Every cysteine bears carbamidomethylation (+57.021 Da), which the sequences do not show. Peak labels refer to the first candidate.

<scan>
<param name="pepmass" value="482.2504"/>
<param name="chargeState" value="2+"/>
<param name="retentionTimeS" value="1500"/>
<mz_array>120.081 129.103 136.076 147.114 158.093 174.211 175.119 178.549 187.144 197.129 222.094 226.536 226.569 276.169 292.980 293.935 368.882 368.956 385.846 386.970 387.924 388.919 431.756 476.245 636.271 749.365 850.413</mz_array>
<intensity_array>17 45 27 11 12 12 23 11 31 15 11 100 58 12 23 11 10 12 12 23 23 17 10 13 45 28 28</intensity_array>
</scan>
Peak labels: 175.119 (y1), 276.169 (y2), 476.245 (y4), 636.271 (y5), 749.365 (y6), 850.413 (y7), 158.093 (y1-NH3), 197.129 (b2-H2O), 187.144 (a2)
Peptide matches:
1) ITICAETR	75%
2) LTICAETR	25%
Neutral mass: 962.486 Da

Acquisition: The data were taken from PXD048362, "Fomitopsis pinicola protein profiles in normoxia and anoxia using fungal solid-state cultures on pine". This one is from Fomitopsis pinicola. Peptides were produced with trypsin as the protease. Spectra were acquired on Orbitrap Exploris 480.